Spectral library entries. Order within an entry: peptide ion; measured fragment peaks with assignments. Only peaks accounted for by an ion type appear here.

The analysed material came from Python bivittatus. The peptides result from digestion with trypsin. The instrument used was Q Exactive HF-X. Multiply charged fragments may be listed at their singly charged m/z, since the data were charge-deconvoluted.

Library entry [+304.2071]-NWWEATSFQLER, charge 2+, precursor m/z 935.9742
120.081 43 Imm-F
159.092 15 Imm-W
175.119 100 y1
305.214 84 cleaved tag
419.258 88 b1
577.341 29 a2
605.337 42 b2
763.421 16 a3
791.415 29 b3
920.458 37 b4
951.490 27 y8
1080.531 51 y9
1092.543 17 b6
1266.608 67 y10
1452.688 47 y11
Match confidence: very high

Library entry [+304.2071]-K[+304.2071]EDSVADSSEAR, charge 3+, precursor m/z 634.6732
112.087 5 Imm-R-NH3
158.092 8 y1-NH3
175.119 38 y1
229.129 7 y2-NH3
246.156 63 y2
305.214 20 cleaved tag
491.296 17 b3^2+
549.263 100 y5
664.291 5 y6
735.326 10 y7
755.904 8 b9-NH3^2+
834.393 7 y8
921.427 28 y9
1036.453 15 y10
1068.617 13 b4
1139.692 7 a5
1167.686 15 b5
1238.725 9 b6
1353.748 45 b7
1656.855 25 b10
Match confidence: very high

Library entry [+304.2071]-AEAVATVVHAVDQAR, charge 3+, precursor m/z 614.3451
110.072 43 Imm-H
155.081 5 int. AT-H2O
158.092 3 y1-NH3
173.092 2 int. AT
173.128 2 int. TV-CO
175.119 11 y1
181.108 4 int. HA-CO
201.123 2 int. TV
209.103 10 int. HA
209.140 2 int. VH-CO
237.134 6 int. VH
246.156 2 y2
305.214 2 cleaved tag
308.171 5 int. VHA
356.204 2 y3-H2O
357.188 2 y3-NH3
374.214 32 y3
376.251 7 b1
407.242 2 int. VVHA
423.198 4 int. HAVD
448.240 2 y8^2+
472.215 2 y4-NH3
489.241 7 y4
505.294 15 b2
548.336 3 a3
576.331 60 b3
588.310 25 y5
642.319 2 y6-NH3
647.405 3 a4
659.347 61 y6
675.399 59 b4
746.436 32 b5
779.379 4 y7-NH3
796.405 100 y7
819.489 3 a6
829.473 54 b6-H2O
847.484 37 b6
895.474 15 y8
928.541 15 b7-H2O
946.553 8 b7
994.542 4 y9
1045.620 13 b8
1166.626 15 y11
Match confidence: very high

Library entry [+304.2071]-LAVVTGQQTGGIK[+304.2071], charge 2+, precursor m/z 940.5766
305.214 12 cleaved tag
390.304 9 a1
418.299 33 b1
451.320 35 y1
461.341 2 a2
489.336 32 b2
560.409 6 a3
564.404 6 y2
588.404 39 b3
621.425 9 y3
659.477 3 a4
678.447 19 y4
687.472 28 b4
770.509 2 b5-H2O
779.495 17 y5
788.521 13 b5
827.529 2 b6-H2O
845.542 4 b6
890.527 3 y6-NH3
907.553 9 y6
945.606 2 a7
973.601 9 b7
1035.616 2 y7
1092.634 15 y8
1101.660 8 b8
1193.681 22 y9
1202.707 5 b9
1259.729 3 b10
1292.750 14 y10
1316.749 6 b11
1391.818 6 y11
1401.838 2 a12
1429.834 6 b12
1462.855 9 y12
1880.146 100 prec
Match confidence: very high

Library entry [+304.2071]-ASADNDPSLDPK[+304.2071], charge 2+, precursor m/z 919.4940
305.214 6 cleaved tag
348.256 3 a1
376.251 12 b1
413.203 2 int. DPSL
451.320 8 y1
463.283 5 b2
534.321 3 b3
548.373 100 y2
649.347 12 b4
663.399 6 y3
763.391 4 b5
776.485 1 y4
860.407 2 b6-H2O
861.390 1 b6-NH3
863.518 1 y5
878.417 45 b6
910.490 2 prec-H2O^2+
942.558 1 y6-H2O
960.568 21 y6
1044.488 1 b8-H2O
1062.504 3 b8
1075.594 1 y7
1147.593 1 a9
1157.574 1 b9-H2O
1175.589 3 b9
1189.636 2 y8
1272.602 2 b10-H2O
1273.589 2 b10-NH3
1290.613 30 b10
1462.734 1 y11
1837.977 27 prec
Match confidence: very high